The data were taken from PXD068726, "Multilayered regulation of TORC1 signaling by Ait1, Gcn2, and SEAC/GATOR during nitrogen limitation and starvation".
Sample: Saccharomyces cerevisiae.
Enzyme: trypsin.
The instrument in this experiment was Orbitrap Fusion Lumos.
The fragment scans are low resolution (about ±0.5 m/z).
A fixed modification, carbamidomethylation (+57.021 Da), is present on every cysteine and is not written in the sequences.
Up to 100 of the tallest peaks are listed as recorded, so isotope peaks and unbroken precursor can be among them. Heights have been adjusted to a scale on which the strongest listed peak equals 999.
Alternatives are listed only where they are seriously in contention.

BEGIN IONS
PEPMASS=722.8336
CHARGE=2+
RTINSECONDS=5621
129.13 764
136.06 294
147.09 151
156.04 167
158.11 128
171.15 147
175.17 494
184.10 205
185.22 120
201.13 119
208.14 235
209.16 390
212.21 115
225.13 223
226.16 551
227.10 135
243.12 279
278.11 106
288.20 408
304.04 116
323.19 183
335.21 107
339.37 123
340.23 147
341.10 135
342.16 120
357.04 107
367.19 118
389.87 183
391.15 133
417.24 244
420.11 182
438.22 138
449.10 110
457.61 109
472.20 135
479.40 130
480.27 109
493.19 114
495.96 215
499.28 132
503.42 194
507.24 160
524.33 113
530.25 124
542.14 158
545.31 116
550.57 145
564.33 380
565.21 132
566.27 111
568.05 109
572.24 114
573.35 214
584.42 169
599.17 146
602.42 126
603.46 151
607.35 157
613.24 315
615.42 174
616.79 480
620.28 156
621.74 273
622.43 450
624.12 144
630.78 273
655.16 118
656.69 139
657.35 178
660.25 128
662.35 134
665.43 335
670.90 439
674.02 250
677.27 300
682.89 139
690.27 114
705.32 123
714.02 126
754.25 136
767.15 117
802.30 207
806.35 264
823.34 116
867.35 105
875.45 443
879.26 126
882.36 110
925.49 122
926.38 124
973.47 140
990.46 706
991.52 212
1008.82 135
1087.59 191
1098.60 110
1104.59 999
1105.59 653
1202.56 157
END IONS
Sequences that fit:
1. NKNDS[Phospho]ELFELR (99%)
PTMs: phosphorylation on S5
Elemental formula: C58H94N17O24P
Calculated monoisotopic mass: 1443.6395 Da
Error: +9.1 ppm
Explained intensity: 39%
Bond coverage: 9 of 10
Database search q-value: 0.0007
Organism: Saccharomyces cerevisiae
Order not shown by the fragments: N1-K2
Matched peaks:
175.17 → y1
288.20 → y2
417.24 → y3
564.33 → y4
677.27 → y5
339.37 → y5^2
806.35 → y6
973.47 → y7
1202.56 → y9
243.12 → b2
357.04 → b3
472.20 → b4
158.11 → y1-NH3
875.45 → y7-H3PO4
990.46 → y8-H3PO4
1104.59 → y9-H3PO4
616.79 → y10-H3PO4^2
225.13 → b2-H2O
226.16 → b2-NH3
340.23 → b3-NH3
674.02 → p-H3PO4^2
714.02 → p-H2O^2
565.21 → y4 isotope
991.52 → y8-H3PO4 isotope
1105.59 → y9-H3PO4 isotope